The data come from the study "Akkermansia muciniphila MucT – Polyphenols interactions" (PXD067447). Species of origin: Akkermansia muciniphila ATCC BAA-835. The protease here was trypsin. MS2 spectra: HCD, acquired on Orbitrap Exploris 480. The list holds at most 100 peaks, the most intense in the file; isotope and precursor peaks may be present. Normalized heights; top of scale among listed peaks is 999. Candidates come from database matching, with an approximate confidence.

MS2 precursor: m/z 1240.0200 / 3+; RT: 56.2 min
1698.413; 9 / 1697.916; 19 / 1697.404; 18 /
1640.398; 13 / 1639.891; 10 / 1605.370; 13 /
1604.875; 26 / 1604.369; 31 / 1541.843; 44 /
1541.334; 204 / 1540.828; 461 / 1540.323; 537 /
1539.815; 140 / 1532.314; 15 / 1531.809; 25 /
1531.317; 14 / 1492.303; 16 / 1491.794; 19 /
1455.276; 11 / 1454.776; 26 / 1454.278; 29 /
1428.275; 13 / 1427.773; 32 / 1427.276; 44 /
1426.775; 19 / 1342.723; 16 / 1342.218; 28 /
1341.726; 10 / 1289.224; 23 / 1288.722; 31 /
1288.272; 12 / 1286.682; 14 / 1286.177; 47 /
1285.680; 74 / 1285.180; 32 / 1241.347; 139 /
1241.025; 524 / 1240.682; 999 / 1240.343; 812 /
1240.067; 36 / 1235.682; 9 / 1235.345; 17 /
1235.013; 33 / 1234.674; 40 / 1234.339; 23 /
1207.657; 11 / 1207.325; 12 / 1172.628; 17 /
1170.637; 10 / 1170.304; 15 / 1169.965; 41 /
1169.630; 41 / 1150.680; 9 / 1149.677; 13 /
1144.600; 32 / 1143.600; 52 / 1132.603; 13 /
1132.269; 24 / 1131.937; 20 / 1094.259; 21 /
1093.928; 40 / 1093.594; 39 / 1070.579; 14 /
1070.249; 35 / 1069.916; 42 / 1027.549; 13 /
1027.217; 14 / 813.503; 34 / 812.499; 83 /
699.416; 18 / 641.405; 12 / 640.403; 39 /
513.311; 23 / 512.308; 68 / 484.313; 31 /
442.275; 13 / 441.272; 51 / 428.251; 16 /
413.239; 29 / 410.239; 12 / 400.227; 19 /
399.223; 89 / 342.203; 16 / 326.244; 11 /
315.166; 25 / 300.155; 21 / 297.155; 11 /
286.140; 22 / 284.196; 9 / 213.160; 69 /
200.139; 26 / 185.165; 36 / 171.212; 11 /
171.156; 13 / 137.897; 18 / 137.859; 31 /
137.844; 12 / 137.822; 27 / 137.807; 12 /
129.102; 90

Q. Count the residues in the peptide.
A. Its length is 33 residues.

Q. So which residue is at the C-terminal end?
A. The residue is arginine (R).

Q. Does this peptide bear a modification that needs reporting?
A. None to report.

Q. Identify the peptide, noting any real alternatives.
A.
1. VLIDAKPEGLLPEWLRFLNGVVDSEDLPLNISR	99%

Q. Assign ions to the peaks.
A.
1539.815 → y27++
812.499 → y7
1285.680 → y22++ M+1
213.160 → b2
512.308 → b5
1143.600 → y10
441.272 → b4
1286.177 → y22++ M+2
1427.276 → y25++ M+1
1234.674 → precursor-NH3+++ M+1
640.403 → b6
185.165 → a2
813.503 → y7 M+1
1235.013 → precursor-NH3+++ M+2
1144.600 → y10 M+1
1427.773 → y25++ M+2
1285.180 → y22++
484.313 → a5
413.239 → int. LIDA
1342.218 → y23++ M+1
315.166 → int. DAK
1531.809 → y27-NH3++ M+1
513.311 → b5 M+1
1234.339 → precursor-NH3+++
300.155 → int. IDA
1426.775 → y25++
699.416 → y6
1235.345 → precursor-NH3+++ M+3
1342.723 → y23++ M+2
428.251 → int. IDAK
342.203 → int. LID
1532.314 → y27-NH3++ M+2
1286.682 → y22++ M+3
1531.317 → y27-NH3++
442.275 → b4 M+1
1428.275 → y25++ M+3
1149.677 → b11
641.405 → b6 M+1
326.244 → b3
1341.726 → y23++
1150.680 → b11 M+1
284.196 → int. GLL

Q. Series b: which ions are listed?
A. b2, b3, b4, b5, b6 and b11.

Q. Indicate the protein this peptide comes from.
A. Chaperone protein HtpG (htpG, B2UP42), residues 291 to 323.